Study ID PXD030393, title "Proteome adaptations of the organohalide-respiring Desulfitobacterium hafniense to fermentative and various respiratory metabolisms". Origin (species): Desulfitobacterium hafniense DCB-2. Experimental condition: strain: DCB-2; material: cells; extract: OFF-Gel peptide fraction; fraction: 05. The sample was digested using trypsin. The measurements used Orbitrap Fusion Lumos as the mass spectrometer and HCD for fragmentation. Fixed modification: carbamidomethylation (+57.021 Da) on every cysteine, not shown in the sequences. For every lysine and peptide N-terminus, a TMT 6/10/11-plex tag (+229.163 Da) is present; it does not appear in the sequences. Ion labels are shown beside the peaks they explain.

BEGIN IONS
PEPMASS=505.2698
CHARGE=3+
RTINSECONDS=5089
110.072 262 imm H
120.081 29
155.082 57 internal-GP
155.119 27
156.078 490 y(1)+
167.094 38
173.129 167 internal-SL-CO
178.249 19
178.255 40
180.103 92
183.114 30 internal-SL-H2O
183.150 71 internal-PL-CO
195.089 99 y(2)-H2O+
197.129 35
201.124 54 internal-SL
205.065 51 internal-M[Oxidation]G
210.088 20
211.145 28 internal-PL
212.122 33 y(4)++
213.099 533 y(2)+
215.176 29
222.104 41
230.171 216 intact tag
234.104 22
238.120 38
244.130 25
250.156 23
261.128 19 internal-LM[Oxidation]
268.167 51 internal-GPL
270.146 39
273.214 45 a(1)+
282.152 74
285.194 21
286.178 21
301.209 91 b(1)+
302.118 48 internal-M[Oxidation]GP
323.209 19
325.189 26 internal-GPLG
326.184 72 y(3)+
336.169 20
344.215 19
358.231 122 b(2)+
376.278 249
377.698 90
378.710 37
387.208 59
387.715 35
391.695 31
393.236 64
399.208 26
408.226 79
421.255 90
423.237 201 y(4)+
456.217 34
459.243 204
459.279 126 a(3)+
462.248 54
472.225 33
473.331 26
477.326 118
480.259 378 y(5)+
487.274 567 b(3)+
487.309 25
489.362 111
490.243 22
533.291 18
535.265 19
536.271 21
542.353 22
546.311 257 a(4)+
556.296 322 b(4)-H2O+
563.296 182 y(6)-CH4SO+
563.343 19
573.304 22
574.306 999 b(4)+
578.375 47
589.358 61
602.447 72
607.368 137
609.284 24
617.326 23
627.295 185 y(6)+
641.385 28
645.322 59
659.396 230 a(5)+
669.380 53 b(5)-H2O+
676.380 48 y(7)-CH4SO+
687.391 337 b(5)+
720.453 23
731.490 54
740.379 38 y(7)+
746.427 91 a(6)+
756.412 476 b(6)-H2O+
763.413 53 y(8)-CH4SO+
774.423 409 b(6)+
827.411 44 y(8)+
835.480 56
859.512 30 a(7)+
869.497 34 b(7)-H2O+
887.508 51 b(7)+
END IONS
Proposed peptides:
#1 AGESLSLM[Oxidation]GPLGH (confidence 99%)
Elemental formula: C62[13C]4H109N16[15N]O21S | Theoretical neutral mass: 1512.7809 Da | Precursor mass error: +4.4 ppm | Bond coverage: 12 of 12 | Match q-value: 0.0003 | Protein: Oxidoreductase FAD/NAD(P)-binding domain protein (Dhaf_4015, B8FT09) | Precursor neutral mass: 1512.788 Da | Termini: one end was not made by the enzyme